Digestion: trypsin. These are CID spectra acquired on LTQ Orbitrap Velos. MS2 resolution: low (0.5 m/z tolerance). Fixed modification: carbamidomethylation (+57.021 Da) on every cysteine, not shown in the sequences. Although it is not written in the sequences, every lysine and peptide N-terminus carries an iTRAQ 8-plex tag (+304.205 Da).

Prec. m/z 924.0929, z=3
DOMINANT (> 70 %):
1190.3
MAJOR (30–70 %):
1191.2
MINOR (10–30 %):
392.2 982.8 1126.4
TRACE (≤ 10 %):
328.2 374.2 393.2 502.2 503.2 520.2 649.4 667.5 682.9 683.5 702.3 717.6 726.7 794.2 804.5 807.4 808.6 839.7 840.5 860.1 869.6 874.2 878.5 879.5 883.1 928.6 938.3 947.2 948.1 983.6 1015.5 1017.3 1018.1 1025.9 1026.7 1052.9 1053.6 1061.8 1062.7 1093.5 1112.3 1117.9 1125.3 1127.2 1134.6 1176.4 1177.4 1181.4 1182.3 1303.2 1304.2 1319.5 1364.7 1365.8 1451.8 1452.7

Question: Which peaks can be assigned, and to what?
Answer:
ion	m/z
y3 +PEM(+15.99)	392.2
b8	1364.7
b8^2	682.9
b9^2 +S	726.7
b11^2 +PE	839.7
b12^2 +S	883.1
b13^2 +Q	947.2
b14^2 +A	982.8
b15^2 +S	1025.9
b16^2 +A	1061.8
b18^2 +EQ	1190.3
b20^2 +PE	1303.2
b18-H2O^2	1181.4
b17^2 or y19^2	1126.4
y3 iso1	393.2
b8 iso1	1365.8

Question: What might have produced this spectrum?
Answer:
- TNFHQRFESPESQASAEQPEM(+15.99) [0.99]

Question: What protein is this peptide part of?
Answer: Vacuolar protein sorting-associated protein 26A (Vps26a, Q6AY86, Rattus norvegicus), residues 307 to 327 (other genes whose proteins hold it: 1).

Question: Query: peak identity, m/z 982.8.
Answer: The ion at m/z 982.8 is b14^2, corresponding to the first 14 residues (TNFHQRFESPESQA), charge 2+.

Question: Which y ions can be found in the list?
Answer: y3.